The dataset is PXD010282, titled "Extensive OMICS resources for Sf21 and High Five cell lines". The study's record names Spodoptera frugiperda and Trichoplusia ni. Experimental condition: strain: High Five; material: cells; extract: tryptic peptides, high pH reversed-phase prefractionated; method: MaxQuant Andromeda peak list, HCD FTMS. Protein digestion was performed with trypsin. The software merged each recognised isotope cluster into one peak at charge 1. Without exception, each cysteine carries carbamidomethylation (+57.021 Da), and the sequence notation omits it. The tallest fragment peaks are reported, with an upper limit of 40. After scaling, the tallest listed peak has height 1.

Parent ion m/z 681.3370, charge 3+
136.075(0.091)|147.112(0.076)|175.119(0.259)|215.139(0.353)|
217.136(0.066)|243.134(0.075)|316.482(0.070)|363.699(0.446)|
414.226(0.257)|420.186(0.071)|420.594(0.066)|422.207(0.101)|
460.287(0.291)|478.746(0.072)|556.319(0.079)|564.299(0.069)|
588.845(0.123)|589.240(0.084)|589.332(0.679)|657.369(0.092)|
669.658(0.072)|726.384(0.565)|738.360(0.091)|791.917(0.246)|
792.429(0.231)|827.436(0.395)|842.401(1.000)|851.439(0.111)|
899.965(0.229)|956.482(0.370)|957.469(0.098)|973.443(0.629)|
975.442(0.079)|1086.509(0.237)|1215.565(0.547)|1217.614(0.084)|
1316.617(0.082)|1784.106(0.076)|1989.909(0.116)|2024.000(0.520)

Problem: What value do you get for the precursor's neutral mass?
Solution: It comes to 2040.989 Da, via (m/z − 1.00728) × 3.

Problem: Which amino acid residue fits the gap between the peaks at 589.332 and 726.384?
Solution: Observed difference: 137.052. Matching residue: histidine (H). Residue mass: 137.059.

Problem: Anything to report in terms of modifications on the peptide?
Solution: Nope.

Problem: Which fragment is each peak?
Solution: 175.12 -> y1 +R, 460.29 -> y4 +TLA, 589.33 -> y5 +E, 726.38 -> y6 +H, 363.70 -> y6++, 827.44 -> y7 +T, 414.23 -> y7++, 956.48 -> y8 +E, 478.75 -> y8++, 842.40 -> b7, 973.44 -> b8 +M, 1086.51 -> b9 +L, 1215.57 -> b10 +E, 1316.62 -> b11 +T, 215.14 -> internal TL, 243.13 -> internal EL

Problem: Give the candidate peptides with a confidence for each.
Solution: AQRELEDMLETHETLAR - very strong, 99%